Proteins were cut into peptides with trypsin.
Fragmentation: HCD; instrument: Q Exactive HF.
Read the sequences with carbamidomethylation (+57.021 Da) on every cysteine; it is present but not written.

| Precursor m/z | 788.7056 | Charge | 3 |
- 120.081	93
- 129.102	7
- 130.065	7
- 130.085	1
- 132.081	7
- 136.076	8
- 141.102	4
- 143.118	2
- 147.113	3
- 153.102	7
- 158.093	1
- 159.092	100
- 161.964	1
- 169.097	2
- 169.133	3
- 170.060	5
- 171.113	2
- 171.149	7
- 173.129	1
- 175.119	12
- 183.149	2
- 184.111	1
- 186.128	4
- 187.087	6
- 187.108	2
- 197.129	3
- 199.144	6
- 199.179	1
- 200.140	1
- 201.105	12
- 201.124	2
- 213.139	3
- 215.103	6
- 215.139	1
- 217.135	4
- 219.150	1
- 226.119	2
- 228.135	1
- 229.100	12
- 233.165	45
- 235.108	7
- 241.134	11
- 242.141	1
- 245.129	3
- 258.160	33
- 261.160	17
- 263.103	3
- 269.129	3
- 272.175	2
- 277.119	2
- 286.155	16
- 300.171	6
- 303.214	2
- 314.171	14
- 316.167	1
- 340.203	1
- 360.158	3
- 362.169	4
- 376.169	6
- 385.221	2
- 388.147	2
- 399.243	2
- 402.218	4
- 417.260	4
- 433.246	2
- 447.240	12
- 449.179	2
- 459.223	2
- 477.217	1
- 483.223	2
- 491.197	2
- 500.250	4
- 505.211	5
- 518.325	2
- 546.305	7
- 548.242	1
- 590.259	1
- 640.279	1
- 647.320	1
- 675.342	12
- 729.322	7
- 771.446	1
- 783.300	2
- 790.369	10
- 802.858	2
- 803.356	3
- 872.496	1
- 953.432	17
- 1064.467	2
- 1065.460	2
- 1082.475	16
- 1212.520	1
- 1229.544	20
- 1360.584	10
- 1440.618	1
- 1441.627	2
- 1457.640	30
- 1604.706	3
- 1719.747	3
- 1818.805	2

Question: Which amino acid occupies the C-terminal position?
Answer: The residue is arginine (R).

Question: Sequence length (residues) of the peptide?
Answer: Number of residues: 18.

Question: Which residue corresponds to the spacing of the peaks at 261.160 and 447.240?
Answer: Here the gap is 186.080, a match for tryptophan (W) with its residue mass of 186.079.

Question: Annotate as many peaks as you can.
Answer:
mz,ion
175.12,y1 +R
303.21,y2 +K
417.26,y3 +N
675.34,y5 +EE
790.37,y6 +D
953.43,y7 +Y
477.22,y7 2+
1082.48,y8 +E
1229.54,y9 +F
1360.58,y10 +M
1457.64,y11 +P
729.32,y11 2+
1604.71,y12 +F
802.86,y12 2+
1719.75,y13 +D
261.16,b2 +FL
447.24,b3 +W
546.31,b4 +V
1818.81,b14
158.09,y1-NH3
399.24,y3-H2O
1064.47,y8-H2O
1212.52,y9-NH3
1440.62,y11-NH3
233.17,a2
171.15,int(VV-CO)
187.11,int(VD-CO)
199.14,int(VV)
201.11,int(PM-CO)
215.10,int(VD)
217.14,int(FP-CO)
229.10,int(PM)
235.11,int(DF-CO)
245.13,int(FP)
258.16,int(WV-CO)
263.10,int(DF)
272.18,int(LW-CO)
277.12,int(FE)
286.16,int(WV)
300.17,int(LW)
314.17,int(VVD)
360.16,int(DFP)
362.17,int(VDF)
376.17,int(FPM)
385.22,int(WVV)
459.22,int(VDFP)
491.20,int(DFPM)
500.25,int(WVVD)
505.21,int(PMFE)
783.30,int(PMFEYD)
120.08,immonium F
136.08,immonium Y
159.09,immonium W
803.36,y12 2+ 13C
1441.63,y11-NH3 13C

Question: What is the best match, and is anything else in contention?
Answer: FLWVVDFPMFEYDEENKR 99%

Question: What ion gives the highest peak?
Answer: m/z 159.092 represents immonium W, namely the immonium ion of tryptophan.